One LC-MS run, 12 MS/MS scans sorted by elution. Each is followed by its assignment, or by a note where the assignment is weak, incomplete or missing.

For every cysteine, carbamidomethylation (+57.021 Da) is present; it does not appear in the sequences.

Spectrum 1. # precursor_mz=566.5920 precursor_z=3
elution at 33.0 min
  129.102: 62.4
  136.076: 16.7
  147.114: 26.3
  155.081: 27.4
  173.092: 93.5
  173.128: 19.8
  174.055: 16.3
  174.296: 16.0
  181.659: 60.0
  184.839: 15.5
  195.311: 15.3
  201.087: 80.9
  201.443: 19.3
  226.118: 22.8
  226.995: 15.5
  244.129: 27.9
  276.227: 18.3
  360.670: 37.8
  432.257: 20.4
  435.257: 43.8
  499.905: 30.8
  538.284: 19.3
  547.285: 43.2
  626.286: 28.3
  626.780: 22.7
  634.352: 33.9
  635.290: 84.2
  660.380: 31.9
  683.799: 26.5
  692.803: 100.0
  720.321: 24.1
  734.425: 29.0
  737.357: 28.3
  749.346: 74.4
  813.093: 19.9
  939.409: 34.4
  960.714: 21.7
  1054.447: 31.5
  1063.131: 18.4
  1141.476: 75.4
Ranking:
1. AEIDKSDSDW(kyn)DREK: strong, 90%
Calculated mass: 1696.7540 Da
Precursor error: +0.1 ppm
Share of listed intensity explained: 63%
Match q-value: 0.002
Residues whose order the peaks leave open: A1-E2, S8-D9, R12-E13
Assignments:
y1+: 147.114
y3+: 432.257
y4+: 547.285
y5+: 737.357
y7+: 939.409
y8+: 1054.447
y9+: 1141.476
y10++: 635.290
y11++: 692.803
y12++: 749.346
b2+: 201.087
y1-H2O+: 129.102
y5-NH3++: 360.670
y10-H2O++: 626.286
y10-NH3++: 626.780
y11-H2O++: 683.799
a2+: 173.092
internal DK: 244.129

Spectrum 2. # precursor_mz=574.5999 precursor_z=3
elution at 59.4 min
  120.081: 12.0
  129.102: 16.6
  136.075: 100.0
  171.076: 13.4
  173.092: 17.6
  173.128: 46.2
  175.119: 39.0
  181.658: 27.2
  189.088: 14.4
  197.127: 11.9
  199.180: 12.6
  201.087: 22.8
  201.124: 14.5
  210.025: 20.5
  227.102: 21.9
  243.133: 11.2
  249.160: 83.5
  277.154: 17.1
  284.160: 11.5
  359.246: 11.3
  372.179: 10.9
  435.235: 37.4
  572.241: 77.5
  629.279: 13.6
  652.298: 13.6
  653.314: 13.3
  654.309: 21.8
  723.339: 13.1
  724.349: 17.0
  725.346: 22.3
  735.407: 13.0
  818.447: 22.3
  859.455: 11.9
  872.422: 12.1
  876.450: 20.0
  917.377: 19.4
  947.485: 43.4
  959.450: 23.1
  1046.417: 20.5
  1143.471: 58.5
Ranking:
1. YLSTLPEDDDHPYR as its M+1 isotope: strong, 90%
Calculated mass: 1719.7740 Da
Share of listed intensity explained: 56%
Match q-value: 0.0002
Residues whose order the peaks leave open: Y1-L2, S3-L5, D8-H11, P12-Y13
Assignments:
y1+: 175.119
y3+: 435.235
y7+: 917.377
y8+: 1046.417
y9+: 1143.471
y9++: 572.241
b2+: 277.154
a2+: 249.160
internal ST-H2O: 171.076
internal LS-CO: 173.128
internal ST: 189.088
internal LS: 201.124
internal PE: 227.102
immonium Y: 136.075

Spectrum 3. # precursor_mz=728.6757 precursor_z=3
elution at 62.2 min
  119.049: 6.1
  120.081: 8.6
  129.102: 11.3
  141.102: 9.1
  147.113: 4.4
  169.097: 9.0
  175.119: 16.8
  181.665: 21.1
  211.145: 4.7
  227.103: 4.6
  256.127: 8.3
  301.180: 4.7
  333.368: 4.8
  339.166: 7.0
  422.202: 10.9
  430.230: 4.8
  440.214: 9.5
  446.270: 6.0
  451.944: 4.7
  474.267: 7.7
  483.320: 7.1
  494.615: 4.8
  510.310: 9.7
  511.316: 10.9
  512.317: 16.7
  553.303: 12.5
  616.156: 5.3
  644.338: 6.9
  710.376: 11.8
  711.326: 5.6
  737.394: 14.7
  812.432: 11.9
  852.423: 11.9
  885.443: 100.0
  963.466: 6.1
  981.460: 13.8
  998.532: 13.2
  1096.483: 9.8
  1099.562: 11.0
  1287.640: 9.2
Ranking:
1. AAFKPEPAM(ox)QDEDYQSALR as its M+1 isotope: strong, 90%
Calculated mass: 2182.0001 Da
Share of listed intensity explained: 23%
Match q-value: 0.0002
Residues whose order the peaks leave open: A1-E6, P7-A8, M9-Q10, Y14-Q15, S16-L18
Assignments:
y1+: 175.119
y4+: 446.270
y6+: 737.394
y7+: 852.423
y8+: 981.460
y9+: 1096.483
b6+: 644.338
b8+: 812.432
y8-H2O+: 963.466
immonium F: 120.081

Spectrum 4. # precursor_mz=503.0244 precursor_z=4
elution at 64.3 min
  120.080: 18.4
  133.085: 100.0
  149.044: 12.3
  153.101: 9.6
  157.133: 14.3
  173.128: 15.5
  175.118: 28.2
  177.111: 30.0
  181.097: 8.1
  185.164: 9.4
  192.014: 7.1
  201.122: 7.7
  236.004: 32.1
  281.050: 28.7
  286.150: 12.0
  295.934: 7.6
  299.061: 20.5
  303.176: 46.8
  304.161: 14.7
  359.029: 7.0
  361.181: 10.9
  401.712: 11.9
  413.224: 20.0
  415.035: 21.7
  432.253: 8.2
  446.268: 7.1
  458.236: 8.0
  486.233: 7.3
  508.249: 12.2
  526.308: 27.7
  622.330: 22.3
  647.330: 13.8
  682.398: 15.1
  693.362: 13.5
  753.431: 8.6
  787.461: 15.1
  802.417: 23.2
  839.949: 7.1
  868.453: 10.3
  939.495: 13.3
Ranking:
1. VTEAAPHHLIADAGVLTHR as its M+1 isotope: very strong, 99%
Calculated mass: 2007.0650 Da
Share of listed intensity explained: 22%
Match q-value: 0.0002
Residues whose order the peaks leave open: V1-T2, A4-I10, G14-V15, T17-H18
Assignments:
y1+: 175.118
y3+: 413.224
y4+: 526.308
y6+: 682.398
y7+: 753.431
y8+: 868.453
y9+: 939.495
y16++: 839.949
b2+: 201.122
a2+: 173.128

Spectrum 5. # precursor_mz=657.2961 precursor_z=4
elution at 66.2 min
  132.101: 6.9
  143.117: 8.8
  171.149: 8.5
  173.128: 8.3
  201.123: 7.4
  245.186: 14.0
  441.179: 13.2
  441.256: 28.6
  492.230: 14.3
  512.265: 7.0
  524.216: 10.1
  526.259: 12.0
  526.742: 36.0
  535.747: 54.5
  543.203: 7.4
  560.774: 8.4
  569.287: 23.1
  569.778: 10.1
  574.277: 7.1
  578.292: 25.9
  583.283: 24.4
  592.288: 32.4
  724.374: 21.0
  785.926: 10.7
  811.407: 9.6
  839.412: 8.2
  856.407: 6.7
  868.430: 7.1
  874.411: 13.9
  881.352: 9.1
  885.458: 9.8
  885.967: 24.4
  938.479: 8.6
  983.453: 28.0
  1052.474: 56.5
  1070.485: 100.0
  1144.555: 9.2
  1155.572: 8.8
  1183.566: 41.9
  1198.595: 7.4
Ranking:
1. RGHNEGDDPSM(ox)TNPYVYDVVDTK as its M+1 isotope: weak, 60%
Assignments:
y7+: 839.412
y8+: 938.479
y10+: 1198.595
b8+: 881.352
b8++: 441.179
b10-H2O++: 524.216

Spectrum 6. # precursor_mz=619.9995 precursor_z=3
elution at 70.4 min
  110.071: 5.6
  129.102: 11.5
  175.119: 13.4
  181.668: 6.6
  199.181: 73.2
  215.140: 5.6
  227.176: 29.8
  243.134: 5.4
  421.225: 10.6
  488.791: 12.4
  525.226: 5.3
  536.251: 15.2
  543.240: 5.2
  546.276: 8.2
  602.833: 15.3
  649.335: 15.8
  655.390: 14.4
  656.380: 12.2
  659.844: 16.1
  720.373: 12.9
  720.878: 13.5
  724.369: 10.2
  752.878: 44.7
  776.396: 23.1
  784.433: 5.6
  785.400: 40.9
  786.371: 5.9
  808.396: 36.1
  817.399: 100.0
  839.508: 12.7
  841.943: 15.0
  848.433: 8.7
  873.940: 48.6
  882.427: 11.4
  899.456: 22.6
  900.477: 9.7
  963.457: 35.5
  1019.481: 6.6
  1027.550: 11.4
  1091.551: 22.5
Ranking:
1. RGITINIAHVEYQTDK: moderate, 65%
Assignments:
y7+: 882.427
y8+: 1019.481
b6+: 655.390
b8+: 839.508
b9++: 488.791
b11++: 602.833
y1-H2O+: 129.102
immonium H: 110.071

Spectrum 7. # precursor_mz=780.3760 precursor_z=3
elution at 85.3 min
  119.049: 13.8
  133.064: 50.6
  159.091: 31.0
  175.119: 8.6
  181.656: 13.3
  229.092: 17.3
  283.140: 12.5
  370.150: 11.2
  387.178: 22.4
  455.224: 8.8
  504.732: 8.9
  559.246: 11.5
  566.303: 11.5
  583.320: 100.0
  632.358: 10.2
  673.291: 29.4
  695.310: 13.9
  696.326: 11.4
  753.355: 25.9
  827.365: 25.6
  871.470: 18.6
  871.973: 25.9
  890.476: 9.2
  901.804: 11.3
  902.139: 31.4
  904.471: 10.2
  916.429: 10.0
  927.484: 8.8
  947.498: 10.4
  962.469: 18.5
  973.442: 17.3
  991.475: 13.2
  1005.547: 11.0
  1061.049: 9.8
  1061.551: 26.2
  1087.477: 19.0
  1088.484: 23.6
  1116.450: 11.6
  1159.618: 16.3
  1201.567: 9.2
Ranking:
1. RTDADNPGPTLLNGYGGFETSR as its M+1 isotope: strong, 90%
Calculated mass: 2337.0986 Da
Share of listed intensity explained: 26%
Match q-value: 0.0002
Residues whose order the peaks leave open: R1-D5, P7-G8, P9-L12, G17-S21
Assignments:
y1+: 175.119
y6+: 696.326
y7+: 753.355
y8+: 916.429
y9+: 973.442
y10+: 1087.477
b5+: 559.246
b6+: 673.291
b8+: 827.365
b10-NH3++: 504.732
y10+ M+1: 1088.484

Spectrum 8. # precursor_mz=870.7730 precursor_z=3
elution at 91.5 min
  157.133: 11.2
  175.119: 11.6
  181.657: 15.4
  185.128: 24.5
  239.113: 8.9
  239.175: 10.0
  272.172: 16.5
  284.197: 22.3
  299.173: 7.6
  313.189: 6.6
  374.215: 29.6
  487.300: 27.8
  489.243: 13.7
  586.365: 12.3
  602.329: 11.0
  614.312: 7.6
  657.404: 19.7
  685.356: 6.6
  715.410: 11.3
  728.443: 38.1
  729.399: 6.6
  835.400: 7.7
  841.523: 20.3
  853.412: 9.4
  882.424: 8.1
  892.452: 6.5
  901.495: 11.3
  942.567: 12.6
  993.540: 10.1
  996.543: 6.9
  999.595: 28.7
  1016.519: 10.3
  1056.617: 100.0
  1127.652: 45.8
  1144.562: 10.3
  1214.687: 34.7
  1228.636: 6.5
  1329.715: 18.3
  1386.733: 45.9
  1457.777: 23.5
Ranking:
1. THPGTTLTIAGEGTQQDWLIDQAR as its M+1 isotope: strong, 90%
Calculated mass: 2608.2881 Da
Share of listed intensity explained: 18%
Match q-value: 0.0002
Residues whose order the peaks leave open: T1-H2, P3-A10, G11-Q15, Q22-A23
Assignments:
y1+: 175.119
y3+: 374.215
y4+: 489.243
y5+: 602.329
y6+: 715.410
y7+: 901.495
y8+: 1016.519
y9+: 1144.562
b2+: 239.113
b10+: 993.540
y15-H2O++: 835.400

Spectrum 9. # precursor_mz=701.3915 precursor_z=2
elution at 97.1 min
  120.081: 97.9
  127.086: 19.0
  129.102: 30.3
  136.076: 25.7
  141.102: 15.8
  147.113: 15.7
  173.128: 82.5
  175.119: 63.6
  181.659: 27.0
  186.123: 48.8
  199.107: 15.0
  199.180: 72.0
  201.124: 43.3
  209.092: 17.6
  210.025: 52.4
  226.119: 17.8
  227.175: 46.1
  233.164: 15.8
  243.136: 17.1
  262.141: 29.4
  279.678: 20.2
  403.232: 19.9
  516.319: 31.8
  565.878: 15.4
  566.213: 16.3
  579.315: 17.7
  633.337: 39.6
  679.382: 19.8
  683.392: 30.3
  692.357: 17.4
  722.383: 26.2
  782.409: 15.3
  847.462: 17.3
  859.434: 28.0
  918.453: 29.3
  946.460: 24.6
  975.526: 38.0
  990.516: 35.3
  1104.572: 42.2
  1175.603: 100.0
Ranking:
1. LLAEQW(diox)LLVER: strong, 90%
Calculated mass: 1400.7664 Da
Precursor error: +1.5 ppm
Share of listed intensity explained: 32%
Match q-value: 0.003
Residues whose order the peaks leave open: W6-L7, V9-E10
Assignments:
y1+: 175.119
y3+: 403.232
y4+: 516.319
y6+: 847.462
y7+: 975.526
y8+: 1104.572
y9+: 1175.603
b2+: 227.175
a2+: 199.180

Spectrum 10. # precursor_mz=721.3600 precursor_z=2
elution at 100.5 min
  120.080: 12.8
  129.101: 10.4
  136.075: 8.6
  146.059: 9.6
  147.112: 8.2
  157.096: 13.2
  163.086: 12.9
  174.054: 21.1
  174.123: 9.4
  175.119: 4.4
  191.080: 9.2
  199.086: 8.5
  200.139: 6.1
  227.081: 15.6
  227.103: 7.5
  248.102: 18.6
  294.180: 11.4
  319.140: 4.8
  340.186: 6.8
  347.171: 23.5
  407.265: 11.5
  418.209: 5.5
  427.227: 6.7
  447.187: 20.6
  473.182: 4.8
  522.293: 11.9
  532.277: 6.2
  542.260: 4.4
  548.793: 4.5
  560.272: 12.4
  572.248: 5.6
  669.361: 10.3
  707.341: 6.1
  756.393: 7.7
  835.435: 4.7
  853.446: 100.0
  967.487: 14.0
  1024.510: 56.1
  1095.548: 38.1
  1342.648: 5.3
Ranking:
1. VGW(kyn)AGNPSFDLFK: strong, 90%
Calculated mass: 1440.7038 Da
Precursor error: +1.2 ppm
Share of listed intensity explained: 75%
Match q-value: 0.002
Residues whose order the peaks leave open: none
Assignments:
y1+: 147.112
y2+: 294.180
y3+: 407.265
y4+: 522.293
y5+: 669.361
y6+: 756.393
y7+: 853.446
y7++: 427.227
y8+: 967.487
y9+: 1024.510
y10+: 1095.548
y12+: 1342.648
b2+: 157.096
b3+: 347.171
b4+: 418.209
y7-H2O+: 835.435
b6-NH3+: 572.248
a2+: 129.101
internal GW(kyn): 248.102
internal GW(kyn)A: 319.140
internal PSFD: 447.187
internal PSFDL: 560.272
internal PSFDLF: 707.341
immonium F: 120.080

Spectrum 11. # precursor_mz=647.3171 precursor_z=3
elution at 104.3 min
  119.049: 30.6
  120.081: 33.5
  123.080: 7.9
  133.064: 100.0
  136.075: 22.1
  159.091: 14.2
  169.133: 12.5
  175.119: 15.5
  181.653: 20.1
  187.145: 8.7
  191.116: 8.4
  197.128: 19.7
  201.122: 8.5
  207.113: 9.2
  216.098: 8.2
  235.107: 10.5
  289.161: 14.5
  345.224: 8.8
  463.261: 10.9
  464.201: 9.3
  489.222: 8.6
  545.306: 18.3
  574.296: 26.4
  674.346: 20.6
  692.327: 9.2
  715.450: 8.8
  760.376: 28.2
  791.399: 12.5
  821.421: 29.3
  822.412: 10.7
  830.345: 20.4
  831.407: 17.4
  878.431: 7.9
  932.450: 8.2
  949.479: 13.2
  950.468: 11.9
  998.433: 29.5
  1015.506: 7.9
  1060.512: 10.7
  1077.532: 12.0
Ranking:
1. YAEITN(deam)VAQQFEAEIGR: weak, 50%
2. YAEITNVAQQFEAEIGR as its M+1 isotope: very weak, 15%
3. YAEITNVAQ(deam)QFEAEIGR: very weak, 15%
4. YAEITNVAQQ(deam)FEAEIGR: very weak, 5%
The extra dalton could be deamidation or an isotope peak.
Assignments, assuming the first:
y1+: 175.119
y3+: 345.224
y5+: 545.306
y6+: 674.346
y7+: 821.421
y8+: 949.479
y9+: 1077.532
b2+: 235.107
y8-NH3+: 932.450
y9-NH3+: 1060.512
a2+: 207.113
immonium F: 120.081
immonium Y: 136.075

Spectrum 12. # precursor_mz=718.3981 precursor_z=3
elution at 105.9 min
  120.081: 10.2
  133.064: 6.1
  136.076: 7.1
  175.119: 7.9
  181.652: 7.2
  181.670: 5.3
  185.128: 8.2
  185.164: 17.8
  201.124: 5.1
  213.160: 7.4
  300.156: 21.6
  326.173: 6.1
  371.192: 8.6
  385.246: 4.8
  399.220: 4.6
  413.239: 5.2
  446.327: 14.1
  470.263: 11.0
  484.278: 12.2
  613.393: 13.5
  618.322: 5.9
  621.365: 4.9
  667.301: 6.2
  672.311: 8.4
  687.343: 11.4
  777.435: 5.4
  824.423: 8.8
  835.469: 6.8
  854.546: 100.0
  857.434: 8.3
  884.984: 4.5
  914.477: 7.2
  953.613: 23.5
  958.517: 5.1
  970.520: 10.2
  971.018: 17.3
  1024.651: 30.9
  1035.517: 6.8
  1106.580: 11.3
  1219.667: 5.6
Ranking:
1. IVLINDAGHIAAEVDGIYLR as its M+1 isotope: strong, 90%
Calculated mass: 2151.1688 Da
Share of listed intensity explained: 22%
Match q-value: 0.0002
Residues whose order the peaks leave open: I1-V2, N5-H9, A11-E13, V14-D15, G16-L19
Assignments:
y1+: 175.119
y5+: 621.365
y7+: 835.469
y10+: 1106.580
y11+: 1219.667
y16++: 857.434
y18++: 970.520
b2+: 213.160
a2+: 185.164
immonium Y: 136.076
y18++ M+1: 971.018

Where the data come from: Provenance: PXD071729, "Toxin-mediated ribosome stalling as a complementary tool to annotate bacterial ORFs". The material is from Mycobacterium tuberculosis H37Rv. Protease: trypsin. Source instrument: Orbitrap Eclipse.